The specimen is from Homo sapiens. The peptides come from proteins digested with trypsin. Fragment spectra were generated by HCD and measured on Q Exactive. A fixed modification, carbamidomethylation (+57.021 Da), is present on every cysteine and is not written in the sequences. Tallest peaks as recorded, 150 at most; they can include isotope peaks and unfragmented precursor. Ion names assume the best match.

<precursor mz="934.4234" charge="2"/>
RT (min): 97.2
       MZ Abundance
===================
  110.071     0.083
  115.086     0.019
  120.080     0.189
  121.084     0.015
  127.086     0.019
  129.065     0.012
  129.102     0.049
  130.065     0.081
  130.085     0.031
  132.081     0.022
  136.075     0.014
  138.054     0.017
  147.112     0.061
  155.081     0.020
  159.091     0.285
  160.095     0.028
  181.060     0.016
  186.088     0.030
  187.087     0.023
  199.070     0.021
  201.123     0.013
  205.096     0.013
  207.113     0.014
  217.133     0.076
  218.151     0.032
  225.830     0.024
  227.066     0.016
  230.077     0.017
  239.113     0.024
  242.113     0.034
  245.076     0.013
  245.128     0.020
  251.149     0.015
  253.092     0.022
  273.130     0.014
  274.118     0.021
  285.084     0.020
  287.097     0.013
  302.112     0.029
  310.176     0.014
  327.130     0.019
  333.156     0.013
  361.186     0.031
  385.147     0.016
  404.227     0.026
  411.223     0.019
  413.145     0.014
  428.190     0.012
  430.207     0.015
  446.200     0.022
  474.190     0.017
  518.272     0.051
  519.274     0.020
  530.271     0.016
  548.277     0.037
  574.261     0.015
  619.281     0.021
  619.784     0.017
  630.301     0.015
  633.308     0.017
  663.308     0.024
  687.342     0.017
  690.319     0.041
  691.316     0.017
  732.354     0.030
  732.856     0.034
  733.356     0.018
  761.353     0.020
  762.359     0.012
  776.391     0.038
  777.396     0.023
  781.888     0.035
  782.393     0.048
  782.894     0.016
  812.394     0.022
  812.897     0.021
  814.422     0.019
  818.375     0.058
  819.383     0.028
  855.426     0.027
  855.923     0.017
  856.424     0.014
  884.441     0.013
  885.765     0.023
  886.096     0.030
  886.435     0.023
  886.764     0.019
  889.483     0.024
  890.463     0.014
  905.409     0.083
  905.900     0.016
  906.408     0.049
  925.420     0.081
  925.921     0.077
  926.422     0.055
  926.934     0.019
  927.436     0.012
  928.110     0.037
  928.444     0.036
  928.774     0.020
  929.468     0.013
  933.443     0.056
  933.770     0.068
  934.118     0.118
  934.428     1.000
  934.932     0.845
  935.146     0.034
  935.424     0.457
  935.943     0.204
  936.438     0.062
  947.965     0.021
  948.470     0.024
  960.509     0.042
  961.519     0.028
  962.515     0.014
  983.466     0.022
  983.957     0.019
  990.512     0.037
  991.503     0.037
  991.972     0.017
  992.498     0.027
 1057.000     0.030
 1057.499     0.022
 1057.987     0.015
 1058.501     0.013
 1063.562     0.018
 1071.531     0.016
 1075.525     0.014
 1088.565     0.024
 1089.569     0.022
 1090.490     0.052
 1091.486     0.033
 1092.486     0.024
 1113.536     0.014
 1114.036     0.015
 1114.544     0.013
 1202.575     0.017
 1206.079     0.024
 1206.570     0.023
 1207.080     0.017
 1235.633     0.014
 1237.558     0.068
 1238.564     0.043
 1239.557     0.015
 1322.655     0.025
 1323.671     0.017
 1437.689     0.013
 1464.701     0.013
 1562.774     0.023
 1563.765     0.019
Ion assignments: [(147.11, "y1"), (310.18, "y2"), (411.22, "y3"), (548.28, "y4"), (663.31, "y5"), (776.39, "y6"), (889.48, "y7"), (960.51, "y8"), (1088.57, "y9"), (1235.63, "y10"), (1322.66, "y11"), (1437.69, "y12"), (812.39, "y13^2"), (245.08, "b2"), (129.10, "y1-H2O"), (130.09, "y1-NH3"), (530.27, "y4-H2O"), (1071.53, "y9-NH3"), (227.07, "b2-H2O"), (413.15, "b3-H2O"), (925.42, "precursor-H2O^2"), (934.43, "precursor^2"), (110.07, "imm H"), (120.08, "imm F"), (136.08, "imm Y"), (159.09, "imm W"), (121.08, "imm F isotope"), (160.10, "imm W isotope"), (777.40, "y6 isotope"), (812.90, "y13^2 isotope"), (925.92, "precursor-H2O^2 isotope"), (926.42, "precursor-H2O^2 2nd isotope"), (934.93, "precursor^2 isotope"), (961.52, "y8 isotope"), (962.52, "y8 2nd isotope"), (1089.57, "y9 isotope")]
Interpretation: EDWDSFQAILDHTYK [0.99]
Chemical formula: C85H118N20O28; Calculated mass: 1866.8424 Da; Precursor error: -5.5 ppm; Cleavages seen: 13 of 14; Protein match: Actin-like protein 6A (ACTL6A, O96019); Protein positions: 94-108; Protein's organism: Homo sapiens; Neutral mass: 1866.832 Da; Peptide ends: one end was not made by the enzyme; Residues whose order the peaks leave open: E1-D2